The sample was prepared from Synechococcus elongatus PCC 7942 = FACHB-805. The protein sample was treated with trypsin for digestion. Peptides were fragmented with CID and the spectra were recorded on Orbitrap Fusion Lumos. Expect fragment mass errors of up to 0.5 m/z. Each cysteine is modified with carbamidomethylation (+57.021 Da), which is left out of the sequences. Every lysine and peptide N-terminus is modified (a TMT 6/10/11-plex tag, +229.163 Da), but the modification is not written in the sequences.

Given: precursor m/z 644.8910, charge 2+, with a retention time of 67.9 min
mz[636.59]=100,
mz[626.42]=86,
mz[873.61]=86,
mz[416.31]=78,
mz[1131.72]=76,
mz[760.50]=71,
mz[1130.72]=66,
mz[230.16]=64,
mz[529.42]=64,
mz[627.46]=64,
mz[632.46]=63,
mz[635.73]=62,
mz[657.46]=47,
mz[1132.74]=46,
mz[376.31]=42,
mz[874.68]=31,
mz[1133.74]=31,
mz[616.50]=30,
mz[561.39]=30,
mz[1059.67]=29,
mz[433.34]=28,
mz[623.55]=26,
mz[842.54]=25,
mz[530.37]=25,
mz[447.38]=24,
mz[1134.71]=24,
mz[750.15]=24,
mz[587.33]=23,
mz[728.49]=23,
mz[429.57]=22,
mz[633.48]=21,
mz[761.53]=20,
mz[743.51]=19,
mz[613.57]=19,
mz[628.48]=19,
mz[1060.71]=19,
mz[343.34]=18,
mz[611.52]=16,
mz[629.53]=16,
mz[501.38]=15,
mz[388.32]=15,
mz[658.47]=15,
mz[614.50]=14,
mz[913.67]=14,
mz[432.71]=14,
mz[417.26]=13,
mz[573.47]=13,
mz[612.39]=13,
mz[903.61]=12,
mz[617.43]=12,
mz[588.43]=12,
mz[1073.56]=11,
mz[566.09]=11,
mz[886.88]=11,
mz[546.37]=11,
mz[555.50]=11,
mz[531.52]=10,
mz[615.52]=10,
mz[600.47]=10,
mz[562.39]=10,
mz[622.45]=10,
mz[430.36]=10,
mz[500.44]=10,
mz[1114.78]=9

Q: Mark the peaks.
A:
- y1 +K, 376.31
- y2 +A, 447.38
- y3 +N, 561.39
- y4 +A, 632.46
- y5 +Q, 760.50
- y6 +L, 873.61
- b1 +W, 416.31
- b2 +L, 529.42
- b3 +Q, 657.46
- b4 +A, 728.49
- b5 +N, 842.54
- b6 +A, 913.67
- y5-NH3, 743.51
- a1, 388.32
- a2, 501.38
- parent-H2O++, 635.73
- b1 iso1, 417.26
- b2 iso1, 530.37
- y3 iso1, 562.39
- y4 iso1, 633.48
- b3 iso1, 658.47
- y5 iso1, 761.53
- y6 iso1, 874.68

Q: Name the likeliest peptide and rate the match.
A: WLQANAK - confident

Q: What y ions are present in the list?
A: y1, y2, y3, y4, y5 and y6.